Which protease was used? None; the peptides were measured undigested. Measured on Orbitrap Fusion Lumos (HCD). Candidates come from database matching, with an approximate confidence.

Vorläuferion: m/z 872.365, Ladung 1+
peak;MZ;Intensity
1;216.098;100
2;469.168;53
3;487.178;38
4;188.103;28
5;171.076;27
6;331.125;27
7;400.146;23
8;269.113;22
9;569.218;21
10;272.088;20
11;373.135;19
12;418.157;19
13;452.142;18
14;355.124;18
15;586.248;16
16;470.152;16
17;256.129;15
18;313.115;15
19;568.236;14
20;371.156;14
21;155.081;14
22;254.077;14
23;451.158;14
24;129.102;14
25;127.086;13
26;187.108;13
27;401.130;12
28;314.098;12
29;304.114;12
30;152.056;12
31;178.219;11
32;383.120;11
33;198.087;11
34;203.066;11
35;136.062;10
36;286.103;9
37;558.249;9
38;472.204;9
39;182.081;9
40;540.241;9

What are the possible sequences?
#1 NTDSSVSY: 99%

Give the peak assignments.
- y(1), 182.08
- y(2), 269.11
- b(2), 216.10
- b(3), 331.13
- b(4), 418.16
- b(4)-H2O, 400.15
- b(4)-NH3, 401.13
- b(5)-H2O, 487.18
- b(6)-H2O, 586.25
- a(2), 188.10
- internal TDS-H2O, 286.10
- internal TDS, 304.11

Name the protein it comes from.
Cell division cycle protein 27 homolog (CDC27, P30260), residues 227 to 234.

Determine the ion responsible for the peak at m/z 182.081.
The ion y(1) gives the peak at m/z 182.081; it corresponds to the last residue (Y), charge 1+.

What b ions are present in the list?
b2, b3 and b4.

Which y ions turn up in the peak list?
y1 and y2.